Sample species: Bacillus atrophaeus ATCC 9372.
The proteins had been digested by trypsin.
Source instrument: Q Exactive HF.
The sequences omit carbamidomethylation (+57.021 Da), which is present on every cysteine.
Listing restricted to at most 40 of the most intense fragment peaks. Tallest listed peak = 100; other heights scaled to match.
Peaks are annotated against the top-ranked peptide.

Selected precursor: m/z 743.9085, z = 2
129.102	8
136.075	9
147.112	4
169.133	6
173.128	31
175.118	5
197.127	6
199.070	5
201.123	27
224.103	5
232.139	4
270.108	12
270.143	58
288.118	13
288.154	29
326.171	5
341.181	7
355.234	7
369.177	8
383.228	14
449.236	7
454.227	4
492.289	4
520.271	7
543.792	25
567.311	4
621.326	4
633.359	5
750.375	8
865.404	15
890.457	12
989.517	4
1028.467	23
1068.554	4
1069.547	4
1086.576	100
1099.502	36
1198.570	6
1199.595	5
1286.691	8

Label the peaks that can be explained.
147.112 y1+ +K; 449.236 y4+ +SSQ; 520.271 y5+ +A; 633.359 y6+ +L; 890.457 y8+ +EQ; 989.517 y9+ +V; 1086.576 y10+ +P; 543.792 y10++; 1286.691 y12+ +SI; 201.123 b2+ +SL; 288.154 b3+ +S; 129.102 y1-H2O+; 1068.554 y10-H2O+; 1069.547 y10-NH3+; 270.143 b3-H2O+; 383.228 b4-H2O+; 173.128 a2+; 169.133 internal-PV-CO; 197.127 internal-PV; 326.171 internal-PVE; 454.227 internal-PVEQ; 567.311 internal-PVEQL

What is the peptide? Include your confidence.
SLSIPVEQLASSQK
Assignment confidence: 0.99
Likely co-fragmented peptide: ESAVAYDEEFLGR (2+, m/z 743.35): 175.118 y1+; 232.139 y2+; 288.118 b3+; 492.289 y4+; 750.375 y6+; 865.404 y7+; 1028.467 y8+; 1099.502 y9+; 1198.570 y10+